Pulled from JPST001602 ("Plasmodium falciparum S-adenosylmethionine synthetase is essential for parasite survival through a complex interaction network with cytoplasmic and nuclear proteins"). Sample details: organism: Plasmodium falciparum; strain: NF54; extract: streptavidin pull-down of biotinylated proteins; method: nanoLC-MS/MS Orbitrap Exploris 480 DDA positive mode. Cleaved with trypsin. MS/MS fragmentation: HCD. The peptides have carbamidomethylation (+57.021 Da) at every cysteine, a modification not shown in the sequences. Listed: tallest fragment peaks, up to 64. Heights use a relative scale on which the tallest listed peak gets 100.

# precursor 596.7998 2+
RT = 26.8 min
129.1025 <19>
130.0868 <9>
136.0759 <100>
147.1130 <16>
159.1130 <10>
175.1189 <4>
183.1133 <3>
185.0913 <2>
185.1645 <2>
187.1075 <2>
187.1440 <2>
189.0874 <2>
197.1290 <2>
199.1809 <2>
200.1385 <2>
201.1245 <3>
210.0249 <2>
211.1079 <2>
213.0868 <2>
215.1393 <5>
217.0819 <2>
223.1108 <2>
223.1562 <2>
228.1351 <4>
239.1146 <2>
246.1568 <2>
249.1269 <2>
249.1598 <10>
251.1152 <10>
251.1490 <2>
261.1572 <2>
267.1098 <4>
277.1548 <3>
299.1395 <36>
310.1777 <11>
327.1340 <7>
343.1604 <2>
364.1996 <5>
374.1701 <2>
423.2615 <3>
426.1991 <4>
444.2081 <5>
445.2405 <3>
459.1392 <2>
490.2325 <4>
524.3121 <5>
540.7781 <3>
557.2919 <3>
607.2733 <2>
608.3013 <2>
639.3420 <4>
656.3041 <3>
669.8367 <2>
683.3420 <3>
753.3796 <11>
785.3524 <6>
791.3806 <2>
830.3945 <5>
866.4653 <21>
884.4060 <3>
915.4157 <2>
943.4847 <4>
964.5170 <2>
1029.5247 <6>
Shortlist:
1. YYLNDTLYK 0.99
Mods: none; Elemental formula: C57H81N11O17; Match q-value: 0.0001; Measured neutral mass: 1191.585 Da; Order not shown by the fragments: none
Ions assigned: 136.0759: imm Y, 299.1395: a(2), 866.4653: y(7), 129.1025: y(1)-H2O, 147.1130: y(1), 310.1777: y(2), 753.3796: y(6), 249.1598: int(YL-CO), 130.0868: y(1)-NH3, 327.1340: b(2), 1029.5247: y(8), 215.1393: int(TL), 524.3121: y(4), 444.2081: int(LNDT), 639.3420: y(5), 228.1351: int(LN), 277.1548: int(YL), 423.2615: y(3), 189.0874: int(DT-CO), 217.0819: int(DT), 343.1604: int(LND), 200.1385: int(LN-CO), 197.1290: int(TL-H2O), 187.1440: int(TL-CO)